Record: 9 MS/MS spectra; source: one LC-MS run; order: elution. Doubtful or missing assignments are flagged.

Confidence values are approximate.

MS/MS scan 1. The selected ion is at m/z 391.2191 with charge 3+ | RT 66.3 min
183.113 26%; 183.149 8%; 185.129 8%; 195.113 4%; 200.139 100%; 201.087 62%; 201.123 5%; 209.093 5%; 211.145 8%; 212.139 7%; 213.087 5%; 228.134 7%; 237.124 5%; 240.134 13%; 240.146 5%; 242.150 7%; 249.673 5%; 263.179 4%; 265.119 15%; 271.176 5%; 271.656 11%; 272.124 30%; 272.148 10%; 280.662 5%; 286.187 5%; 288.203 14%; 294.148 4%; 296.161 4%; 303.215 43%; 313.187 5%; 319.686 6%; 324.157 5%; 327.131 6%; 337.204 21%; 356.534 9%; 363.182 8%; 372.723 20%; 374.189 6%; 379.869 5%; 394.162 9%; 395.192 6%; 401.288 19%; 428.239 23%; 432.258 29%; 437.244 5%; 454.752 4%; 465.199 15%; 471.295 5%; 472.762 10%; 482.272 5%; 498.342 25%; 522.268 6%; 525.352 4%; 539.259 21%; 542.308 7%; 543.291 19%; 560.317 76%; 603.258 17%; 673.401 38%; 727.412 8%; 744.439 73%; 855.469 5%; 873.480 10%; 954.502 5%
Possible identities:
1) NIAEALQEKR | 99%
PTMs: none; Backbone bonds with an ion: 7 of 9; Neutral mass: 1170.635 Da
Peak identities:
ion	m/z
internal IA	185.129
a2	200.139
internal AE	201.087
b2	228.134
internal LQ	242.150
a3	271.176
y4-H2O²⁺	271.656
internal AEA	272.124
y4-NH3²⁺	272.148
y4²⁺	280.662
y2-NH3	286.187
y2	303.215
internal ALQ	313.187
y5²⁺	337.204
y6²⁺	372.723
y7-H2O²⁺	428.239
y3	432.258
y7²⁺	437.244
y8²⁺	472.762
y4-H2O	542.308
y4-NH3	543.291
y4	560.317
y5	673.401
y6-NH3	727.412
y6	744.439
y7-H2O	855.469
y7	873.480

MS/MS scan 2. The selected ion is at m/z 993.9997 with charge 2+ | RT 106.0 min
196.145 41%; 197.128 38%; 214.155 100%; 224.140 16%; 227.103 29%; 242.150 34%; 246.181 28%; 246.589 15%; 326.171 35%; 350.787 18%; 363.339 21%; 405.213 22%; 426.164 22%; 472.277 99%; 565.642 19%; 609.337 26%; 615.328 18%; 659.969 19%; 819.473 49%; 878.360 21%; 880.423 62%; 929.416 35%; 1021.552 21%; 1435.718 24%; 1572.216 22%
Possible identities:
1) QIYFDNNATTPLHPEVK | 99%
PTMs: none; Backbone bonds with an ion: 7 of 16; Neutral mass: 1985.985 Da
Peak identities:
ion	m/z
a2	214.155
b2-H2O	224.140
internal PE	227.103
b2	242.150
y2	246.181
internal PEV	326.171
b3	405.213
internal YFD	426.164
y4	472.277
y5	609.337
y7	819.473
b7-NH3	878.360
y13	1435.718

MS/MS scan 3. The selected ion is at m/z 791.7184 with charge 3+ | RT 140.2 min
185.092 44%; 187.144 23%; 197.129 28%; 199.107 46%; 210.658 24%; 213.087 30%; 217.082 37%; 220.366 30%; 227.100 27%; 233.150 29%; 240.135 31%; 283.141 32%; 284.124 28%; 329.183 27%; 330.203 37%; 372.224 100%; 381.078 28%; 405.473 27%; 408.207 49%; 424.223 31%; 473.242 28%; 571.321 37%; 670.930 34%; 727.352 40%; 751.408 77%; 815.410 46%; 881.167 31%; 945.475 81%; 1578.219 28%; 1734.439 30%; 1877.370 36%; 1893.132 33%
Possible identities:
1) LGIRDNFEM(+15.99)TFFAPM(+15.99)AQPGAK | 60%
Neutral mass: 2372.133 Da
Peak identities:
ion	m/z
internal QPG	283.141
y4	372.224
y8²⁺	408.207
b8²⁺	473.242
y6	571.321
y8-CH4SO	751.408
y8	815.410
b8	945.475

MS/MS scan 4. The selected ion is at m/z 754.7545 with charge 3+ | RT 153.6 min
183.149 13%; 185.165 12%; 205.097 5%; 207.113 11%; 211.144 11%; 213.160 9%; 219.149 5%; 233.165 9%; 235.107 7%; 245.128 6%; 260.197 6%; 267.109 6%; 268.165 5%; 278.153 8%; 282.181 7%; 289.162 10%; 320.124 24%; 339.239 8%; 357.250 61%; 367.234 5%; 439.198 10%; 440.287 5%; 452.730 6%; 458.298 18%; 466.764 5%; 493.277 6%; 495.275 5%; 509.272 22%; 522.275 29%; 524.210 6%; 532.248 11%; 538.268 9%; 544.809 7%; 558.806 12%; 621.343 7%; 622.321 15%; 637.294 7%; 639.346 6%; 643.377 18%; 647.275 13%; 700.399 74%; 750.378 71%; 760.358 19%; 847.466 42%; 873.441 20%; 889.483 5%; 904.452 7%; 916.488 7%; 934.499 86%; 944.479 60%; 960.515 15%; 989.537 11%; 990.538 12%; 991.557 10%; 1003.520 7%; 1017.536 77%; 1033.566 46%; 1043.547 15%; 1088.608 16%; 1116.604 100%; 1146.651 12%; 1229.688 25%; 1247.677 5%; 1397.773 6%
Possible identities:
1) IIEHEQPLGVIVSFGGQTPLK | 99%
PTMs: none; Backbone bonds with an ion: 14 of 20; Neutral mass: 2261.242 Da
Peak identities:
ion	m/z
internal PL-CO	183.149
internal VI-CO	185.165
internal SF-CO	207.113
internal PL	211.144
internal VI	213.160
internal SF	235.107
y2	260.197
internal EH	267.109
internal PLG	268.165
y3-H2O	339.239
y3	357.250
internal PLGV	367.234
y4-H2O	440.287
y4	458.298
b4	493.277
b9²⁺	509.272
internal EHEQ	524.210
b10²⁺	558.806
b5	622.321
y6	643.377
y7	700.399
b6	750.378
y8	847.466
y9-H2O	916.488
y9	934.499
b8	960.515
a9	989.537
a9 isotope	990.538
b9	1017.536
y10	1033.566
a10	1088.608
b10	1116.604
y11	1146.651
b11	1229.688
b13-H2O	1397.773
Apparently also in the isolation window: FGDFVALLDQDNR/2 at m/z 755.37, with b2 205.097, y2 289.162, b3 320.124, y4 532.248, b6 637.294, y5 647.275, y6 760.358, y7 873.441, y8 944.479, y9 1043.547

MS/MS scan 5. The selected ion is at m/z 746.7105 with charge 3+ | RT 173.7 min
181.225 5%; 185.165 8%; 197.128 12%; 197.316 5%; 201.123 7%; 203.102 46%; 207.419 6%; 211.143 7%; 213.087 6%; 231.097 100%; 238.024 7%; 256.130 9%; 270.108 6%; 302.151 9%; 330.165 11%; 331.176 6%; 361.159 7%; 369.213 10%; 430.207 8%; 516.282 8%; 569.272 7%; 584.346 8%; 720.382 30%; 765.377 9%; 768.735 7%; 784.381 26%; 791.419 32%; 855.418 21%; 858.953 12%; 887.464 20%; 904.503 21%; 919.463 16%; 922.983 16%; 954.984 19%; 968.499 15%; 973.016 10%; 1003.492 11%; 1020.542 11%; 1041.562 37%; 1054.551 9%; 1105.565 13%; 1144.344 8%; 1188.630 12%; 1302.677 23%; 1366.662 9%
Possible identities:
1) TEVAGPGFINFHLAPAFFM(+15.99)R | 90%
PTMs: oxidation on M19; Backbone bonds with an ion: 8 of 19; Neutral mass: 2237.110 Da
Peak identities:
ion	m/z
a2	203.102
b2-H2O	213.087
b2	231.097
internal PGF	302.151
b3	330.165
y6-CH4SO	720.382
y6	784.381
y7-CH4SO	791.419
y7	855.418
y16-CH4SO²⁺	887.464
y8-CH4SO	904.503
y16²⁺	919.463
y17-CH4SO²⁺	922.983
y17²⁺	954.984
y8	968.499
y9-CH4SO	1041.562
y9	1105.565
y10-CH4SO	1188.630
y11-CH4SO	1302.677
y11	1366.662

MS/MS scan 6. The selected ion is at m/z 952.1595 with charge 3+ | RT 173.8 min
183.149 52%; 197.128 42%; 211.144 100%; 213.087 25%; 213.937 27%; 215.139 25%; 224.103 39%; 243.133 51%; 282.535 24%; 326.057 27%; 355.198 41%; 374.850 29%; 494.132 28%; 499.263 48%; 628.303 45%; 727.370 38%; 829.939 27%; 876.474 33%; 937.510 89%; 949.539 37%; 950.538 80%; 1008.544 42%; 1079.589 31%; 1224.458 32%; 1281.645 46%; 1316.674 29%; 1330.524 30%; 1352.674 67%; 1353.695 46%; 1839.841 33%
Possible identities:
1) GSPLVIGLGDGEFFIASDAAPIVEHTNK | 90%
PTMs: none; Backbone bonds with an ion: 9 of 27; Neutral mass: 2853.457 Da
Peak identities:
ion	m/z
b3-H2O	224.103
b4	355.198
y4	499.263
y5	628.303
y6	727.370
y8	937.510
y9	1008.544
y10	1079.589
y12	1281.645
y13	1352.674

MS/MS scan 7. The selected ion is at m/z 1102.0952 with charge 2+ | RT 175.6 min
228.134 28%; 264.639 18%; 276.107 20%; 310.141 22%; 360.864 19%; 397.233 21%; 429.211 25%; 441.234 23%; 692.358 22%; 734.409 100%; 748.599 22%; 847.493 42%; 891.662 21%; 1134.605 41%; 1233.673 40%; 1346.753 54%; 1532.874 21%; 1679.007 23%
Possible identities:
1) VSQNLESVIVTADLPETIFK | 90%
PTMs: none; Backbone bonds with an ion: 6 of 19; Neutral mass: 2202.176 Da
Peak identities:
ion	m/z
internal NL	228.134
b4	429.211
internal LPET	441.234
y6	734.409
y7	847.493
y10	1134.605
y11	1233.673
y12	1346.753

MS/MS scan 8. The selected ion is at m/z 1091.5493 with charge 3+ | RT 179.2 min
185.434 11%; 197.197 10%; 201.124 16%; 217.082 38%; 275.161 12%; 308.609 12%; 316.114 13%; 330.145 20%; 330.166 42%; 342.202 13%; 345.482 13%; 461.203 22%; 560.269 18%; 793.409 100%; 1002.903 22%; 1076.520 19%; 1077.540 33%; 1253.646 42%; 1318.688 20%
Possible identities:
1) SELLDYLKDLQAEDIVSSPYSIPAYEVSK | 60%
Neutral mass: 3271.626 Da
Peak identities:
ion	m/z
internal SI	201.124
b2	217.082
internal AED	316.114
b3	330.166
internal LLD	342.202
internal PAYE	461.203
internal PAYEV	560.269
y7	793.409
b9	1077.540
y11	1253.646
b11	1318.688

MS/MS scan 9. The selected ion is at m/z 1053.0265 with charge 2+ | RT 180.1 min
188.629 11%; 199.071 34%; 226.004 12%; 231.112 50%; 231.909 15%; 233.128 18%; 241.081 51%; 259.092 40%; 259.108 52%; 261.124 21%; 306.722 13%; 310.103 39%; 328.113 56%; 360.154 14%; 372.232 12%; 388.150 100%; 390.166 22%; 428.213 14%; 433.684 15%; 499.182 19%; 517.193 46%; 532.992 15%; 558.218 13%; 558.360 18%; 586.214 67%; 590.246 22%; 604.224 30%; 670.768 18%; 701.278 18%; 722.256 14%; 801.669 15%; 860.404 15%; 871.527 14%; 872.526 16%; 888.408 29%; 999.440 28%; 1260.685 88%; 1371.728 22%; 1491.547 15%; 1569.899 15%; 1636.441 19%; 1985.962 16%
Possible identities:
1) (-17.03)-QFEESIQPYEAELNAIIK | 90%
PTMs: cyclisation to pyroglutamate on the N-terminus; Backbone bonds with an ion: 7 of 17; Neutral mass: 2104.038 Da
Peak identities:
ion	m/z
a2	231.112
internal PY-CO	233.128
internal EE-H2O	241.081
internal EE	259.092
b2	259.108
internal PY	261.124
a3	360.154
b3	388.150
internal PYE	390.166
internal AELN	428.213
b4-H2O	499.182
b4	517.193
y5	558.360
b5-H2O	586.214
internal PYEAE	590.246
b5	604.224
y8	871.527
y11	1260.685
y12-NH3	1371.728

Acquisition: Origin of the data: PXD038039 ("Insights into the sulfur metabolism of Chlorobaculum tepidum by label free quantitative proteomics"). Species sampled: Chlorobaculum tepidum TLS. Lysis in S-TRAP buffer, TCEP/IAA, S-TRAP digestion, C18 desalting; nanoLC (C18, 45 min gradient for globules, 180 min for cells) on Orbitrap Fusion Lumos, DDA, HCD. Sample details: material: whole cell lysate; time: 40 hours post incubation. Enzyme: trypsin. Fragmentation method: HCD.